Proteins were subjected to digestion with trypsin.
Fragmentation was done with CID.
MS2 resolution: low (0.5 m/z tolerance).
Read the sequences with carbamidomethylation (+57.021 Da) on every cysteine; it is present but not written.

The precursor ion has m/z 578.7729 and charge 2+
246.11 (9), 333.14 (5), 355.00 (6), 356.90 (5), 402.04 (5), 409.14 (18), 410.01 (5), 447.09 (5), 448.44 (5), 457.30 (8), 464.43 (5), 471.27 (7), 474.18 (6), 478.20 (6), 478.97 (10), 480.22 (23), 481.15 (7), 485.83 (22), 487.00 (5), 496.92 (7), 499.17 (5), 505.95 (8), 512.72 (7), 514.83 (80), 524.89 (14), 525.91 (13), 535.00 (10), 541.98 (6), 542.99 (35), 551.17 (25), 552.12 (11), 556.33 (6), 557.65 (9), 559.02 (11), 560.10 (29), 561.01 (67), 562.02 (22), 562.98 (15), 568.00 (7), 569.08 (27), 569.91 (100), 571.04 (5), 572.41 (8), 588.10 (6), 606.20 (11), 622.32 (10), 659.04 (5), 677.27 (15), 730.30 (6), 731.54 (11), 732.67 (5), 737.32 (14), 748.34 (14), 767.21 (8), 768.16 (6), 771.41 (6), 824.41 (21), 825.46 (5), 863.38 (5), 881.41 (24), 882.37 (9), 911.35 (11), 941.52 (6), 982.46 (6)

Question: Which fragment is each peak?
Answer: 246.11 [y2], 409.14 [y3], 480.22 [y4], 551.17 [y5], 622.32 [y6], 737.32 [y7], 824.41 [y8], 881.41 [y9], 514.83 [y10++], 333.14 [b4], 606.20 [b7], 677.27 [b8], 748.34 [b9], 911.35 [b10], 982.46 [b11], 863.38 [y9-H2O], 730.30 [b9-H2O], 569.91 [prec-H2O++], 410.01 [y3 13C], 481.15 [y4 13C], 552.12 [y5 13C], 825.46 [y8 13C], 882.37 [y9 13C]

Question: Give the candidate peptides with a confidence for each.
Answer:
* GAFGSDAAAYAR (secure, 99%)